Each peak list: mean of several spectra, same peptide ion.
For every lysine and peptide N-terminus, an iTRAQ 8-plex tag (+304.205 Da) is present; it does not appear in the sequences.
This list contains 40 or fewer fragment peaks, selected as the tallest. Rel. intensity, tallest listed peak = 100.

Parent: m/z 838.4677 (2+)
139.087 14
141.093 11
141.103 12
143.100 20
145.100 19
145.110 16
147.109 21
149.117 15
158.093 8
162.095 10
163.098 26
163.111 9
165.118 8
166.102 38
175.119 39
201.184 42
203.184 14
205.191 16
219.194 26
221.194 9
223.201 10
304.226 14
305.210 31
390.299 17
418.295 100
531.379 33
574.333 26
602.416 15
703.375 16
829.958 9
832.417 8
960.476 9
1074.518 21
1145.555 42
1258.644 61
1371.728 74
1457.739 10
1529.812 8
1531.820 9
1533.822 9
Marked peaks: y1 +R (175.119) | y5 (574.333) | y6 +E (703.375) | y7 +E (832.417) | y8 +Q (960.476) | y9 +N (1074.518) | y10 +A (1145.555) | y11 +L (1258.644) | b1 +L (418.295) | b2 +L (531.379) | b3 +A (602.416) | y1-NH3 (158.093) | a1 (390.299) | parent-NH3++ (829.958) | intact tag (305.210)
Candidates: {"LLANQEEGTQIR": 0.99}
Modifications: only the fixed ones
Molecular formula: C64[13C]7H122N21[15N]O24
Monoisotopic mass: 1674.9208 Da
Explained intensity: 49%
Backbone bonds with an ion: 8 of 11

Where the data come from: Taxon: Escherichia coli. The peptide ions were fragmented by HCD.